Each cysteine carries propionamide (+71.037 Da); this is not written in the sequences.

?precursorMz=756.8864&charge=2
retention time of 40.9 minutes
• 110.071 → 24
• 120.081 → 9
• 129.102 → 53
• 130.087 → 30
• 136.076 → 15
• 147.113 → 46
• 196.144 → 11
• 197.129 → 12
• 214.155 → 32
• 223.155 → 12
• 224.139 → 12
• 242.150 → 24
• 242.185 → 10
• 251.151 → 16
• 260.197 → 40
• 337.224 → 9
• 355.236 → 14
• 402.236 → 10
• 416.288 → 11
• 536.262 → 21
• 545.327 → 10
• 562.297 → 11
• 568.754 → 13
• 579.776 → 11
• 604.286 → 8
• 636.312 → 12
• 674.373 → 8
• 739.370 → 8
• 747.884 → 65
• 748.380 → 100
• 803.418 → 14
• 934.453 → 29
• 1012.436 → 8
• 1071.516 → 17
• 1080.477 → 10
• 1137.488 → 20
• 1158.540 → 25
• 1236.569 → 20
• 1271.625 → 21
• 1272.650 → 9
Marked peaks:
- 748.380: parent-NH3(2+)
- 747.884: parent-H2O(2+)
- 129.102: y1-H2O
- 147.113: y1
- 260.197: y2
- 214.155: a2
- 130.087: y1-NH3
- 934.453: y8
- 1158.540: y10
- 110.071: H immonium
- 242.150: b2
- 1271.625: y11
- 536.262: y9(2+)
- 1236.569: b11-NH3
- 1137.488: b10-NH3
- 1071.516: y9
- 803.418: y7
- 355.236: b3
- 568.754: b10-H2O(2+)
- 636.312: y11(2+)
- 224.139: b2-H2O
- 416.288: y4
- 562.297: b5-NH3
- 579.776: y10(2+)
- 545.327: y5
- 1080.477: b9-NH3
- 242.185: y2-H2O
- 337.224: b3-H2O
- 674.373: y6
Putative peptide: QLLSHMEEEGVIK
Match probability: 99%
Theoretical neutral mass: 1511.7654 Da | Precursor error: -4.7 ppm | Explained intensity: 86% | Cleavages seen: 10 of 12 | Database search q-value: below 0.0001 | Protein match: Phosphoenolpyruvate carboxykinase, cytosolic [GTP] (PCK1, Q8HYZ4) | Taxon: Bos taurus | Residues whose order the peaks leave open: Q1-L2, G10-V11

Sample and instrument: Species sampled: Bos taurus. Sample details: strain: German Holstein; material: kidney cortex and medulla; medium: total mixed ration, 15% crude protein. Digestion of the proteins employed trypsin. Acquisition instrument: Q Exactive HF.